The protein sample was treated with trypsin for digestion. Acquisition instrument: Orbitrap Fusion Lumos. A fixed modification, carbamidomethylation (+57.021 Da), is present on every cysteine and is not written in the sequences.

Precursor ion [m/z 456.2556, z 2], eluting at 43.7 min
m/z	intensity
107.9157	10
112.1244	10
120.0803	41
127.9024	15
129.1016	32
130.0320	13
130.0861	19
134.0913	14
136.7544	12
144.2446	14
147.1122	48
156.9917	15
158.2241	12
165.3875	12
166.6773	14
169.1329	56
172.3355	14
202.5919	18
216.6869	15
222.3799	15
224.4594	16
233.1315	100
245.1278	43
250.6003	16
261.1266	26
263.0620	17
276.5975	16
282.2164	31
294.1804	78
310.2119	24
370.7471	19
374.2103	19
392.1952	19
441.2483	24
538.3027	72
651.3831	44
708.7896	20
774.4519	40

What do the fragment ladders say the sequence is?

A precursor at m/z 456.2556 with charge 2+ means a neutral mass of 910.497 Da.

y ladder from the C-terminus, baseline water + proton = 19.018:
y1 147.1122: +128.0944 = K
y2 294.1804: +147.0682 = F
y3 441.2483: +147.0679 = F
y4 538.3027: +97.0544 = P
y5 651.3831: +113.0804 = L/I
End of the y ladder to MH+: 260.12 = a gap consistent with L/I + M(+15.99), or P + Y

b ions in order from the N-terminus, measured from a proton (1.007):
b2 261.1266: +260.1193 = a gap consistent with L/I + M(+15.99), or P + Y
b3 374.2103: +113.0837 = L/I

Partial sequence: (260.1193 Da)LPFFK. L stands for leucine or isoleucine, which have the same mass.

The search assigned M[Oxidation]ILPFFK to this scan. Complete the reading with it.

- M[Oxidation]I: calculated 260.119, observed 260.1193
Total: 910.499 Da calculated, 910.497 Da from the precursor.

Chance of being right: 99%
Ions assigned: a2 at 233.1315 | y2 at 294.1804 | y4 at 538.3027 | y1 at 147.1122 | y5 at 651.3831 | int PF at 245.1278 | imm. F at 120.0803 | y1-H2O at 129.1016 | b2 at 261.1266 | b3-CH4SO at 310.2119 | y3 at 441.2483 | b3 at 374.2103 | y1-NH3 at 130.0861 | int PFF at 392.1952